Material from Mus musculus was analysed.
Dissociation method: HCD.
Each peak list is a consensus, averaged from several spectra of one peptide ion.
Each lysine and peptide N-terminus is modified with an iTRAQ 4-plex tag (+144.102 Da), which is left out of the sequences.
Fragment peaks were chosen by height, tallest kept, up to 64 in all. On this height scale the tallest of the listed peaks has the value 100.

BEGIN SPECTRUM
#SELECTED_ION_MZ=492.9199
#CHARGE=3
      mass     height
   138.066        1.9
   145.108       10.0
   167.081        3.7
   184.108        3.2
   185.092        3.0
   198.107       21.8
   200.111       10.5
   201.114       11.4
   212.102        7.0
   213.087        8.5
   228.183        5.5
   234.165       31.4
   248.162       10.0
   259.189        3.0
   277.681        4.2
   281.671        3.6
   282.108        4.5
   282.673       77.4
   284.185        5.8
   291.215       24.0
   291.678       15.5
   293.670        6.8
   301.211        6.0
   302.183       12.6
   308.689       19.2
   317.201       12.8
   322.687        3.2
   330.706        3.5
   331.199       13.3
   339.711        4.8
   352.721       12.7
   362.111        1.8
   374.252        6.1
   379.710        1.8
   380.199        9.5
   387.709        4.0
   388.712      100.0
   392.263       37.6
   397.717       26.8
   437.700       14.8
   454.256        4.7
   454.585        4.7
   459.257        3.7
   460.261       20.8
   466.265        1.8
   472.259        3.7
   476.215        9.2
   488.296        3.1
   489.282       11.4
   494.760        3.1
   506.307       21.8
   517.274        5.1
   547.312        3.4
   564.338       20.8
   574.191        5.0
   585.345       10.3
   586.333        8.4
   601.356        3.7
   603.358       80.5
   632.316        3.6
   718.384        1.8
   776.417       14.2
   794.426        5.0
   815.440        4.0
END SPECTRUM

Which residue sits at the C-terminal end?
Lysine, symbol K.

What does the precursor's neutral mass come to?
In daltons, 1475.738, from (m/z − 1.00728) × 3.

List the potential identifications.
RPPS(+79.97)PDPNTK
Confidence in the match: 99%
Other possibilities: nothing close

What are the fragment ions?
145.108 [intact tag] | 184.108 [PN-CO internal] | 185.092 [PD-CO internal] | 212.102 [PN internal] | 213.087 [PD internal] | 248.162 [b3^2] | 282.673 [b4-H3PO4^2] | 291.215 [y1] | 293.670 [y4-NH3^2] | 301.211 [b1] | 302.183 [y4^2] | 331.199 [b5-H3PO4^2] | 362.111 [PPS(+79.97) internal] | 374.252 [y2-H2O] | 388.712 [b6-H3PO4^2] | 392.263 [y2] | 437.700 [b6^2] | 460.261 [precursor-H3PO4^3] | 488.296 [y3-H2O] | 489.282 [y3-NH3] | 506.307 [y3] | 564.338 [b4-H3PO4] | 574.191 [PPS(+79.97)PD internal] | 585.345 [y4-H2O] | 586.333 [y4-NH3] | 603.358 [y4] | 718.384 [y5] | 776.417 [b6-H3PO4] | 815.440 [y6]